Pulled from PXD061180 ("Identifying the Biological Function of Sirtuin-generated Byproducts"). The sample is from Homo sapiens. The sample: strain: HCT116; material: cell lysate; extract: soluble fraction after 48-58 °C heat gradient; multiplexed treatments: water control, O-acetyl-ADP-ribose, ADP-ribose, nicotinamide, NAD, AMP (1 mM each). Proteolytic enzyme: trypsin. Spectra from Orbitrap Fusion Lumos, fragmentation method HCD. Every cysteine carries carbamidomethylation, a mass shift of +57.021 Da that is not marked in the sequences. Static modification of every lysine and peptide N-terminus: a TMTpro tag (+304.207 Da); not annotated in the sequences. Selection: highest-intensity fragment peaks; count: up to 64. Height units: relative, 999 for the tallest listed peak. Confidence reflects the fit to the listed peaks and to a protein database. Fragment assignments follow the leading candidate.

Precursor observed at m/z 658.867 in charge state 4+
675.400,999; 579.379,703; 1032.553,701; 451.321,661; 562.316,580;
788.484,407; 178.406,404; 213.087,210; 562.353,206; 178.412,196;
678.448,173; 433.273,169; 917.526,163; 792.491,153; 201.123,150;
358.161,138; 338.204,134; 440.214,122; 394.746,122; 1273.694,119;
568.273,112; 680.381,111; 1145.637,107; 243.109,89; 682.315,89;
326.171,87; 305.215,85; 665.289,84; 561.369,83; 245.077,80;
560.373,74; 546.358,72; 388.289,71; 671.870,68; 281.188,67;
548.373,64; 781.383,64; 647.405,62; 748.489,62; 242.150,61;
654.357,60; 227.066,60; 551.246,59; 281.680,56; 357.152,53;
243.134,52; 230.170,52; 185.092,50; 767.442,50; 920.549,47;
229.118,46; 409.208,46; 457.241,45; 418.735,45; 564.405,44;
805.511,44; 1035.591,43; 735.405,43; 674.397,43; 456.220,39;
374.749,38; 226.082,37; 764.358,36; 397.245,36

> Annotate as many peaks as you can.
451.32 (y1), 579.38 (y2), 678.45 (y3), 792.49 (y4), 920.55 (y5), 680.38 (y9++), 433.27 (b1), 562.32 (b2), 675.40 (b3), 788.48 (b4), 917.53 (b5), 1032.55 (b6), 1145.64 (b7), 1273.69 (b8), 561.37 (y2-H2O), 562.35 (y2-NH3), 281.68 (y2-NH3++), 671.87 (y9-NH3++), 735.41 (y10-H2O++), 647.41 (a3), 185.09 (internal PD-CO), 201.12 (internal DL-CO), 213.09 (internal PD), 227.07 (internal ED-H2O), 229.12 (internal DL), 242.15 (internal LQ), 243.11 (internal NQ), 243.13 (internal EL), 245.08 (internal ED), 326.17 (internal PDI), 357.15 (internal NQN), 358.16 (internal IED), 440.21 (internal PDIN), 456.22 (internal NQNV), 568.27 (internal PDINQ), 682.32 (internal PDINQN), 305.22 (intact tag)

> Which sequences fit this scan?
QELIEDLQPDINQNVQK
Reliability: 99%
Next best: n/a

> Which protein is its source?
Protein Hook homolog 1 (HOOK1, Q9UJC3), residues 568 to 584.

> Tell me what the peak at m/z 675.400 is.
The peak at m/z 675.400 is assigned to b3, which represents the first 3 residues (QEL), charge 1+.

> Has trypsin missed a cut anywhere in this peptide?
There are none.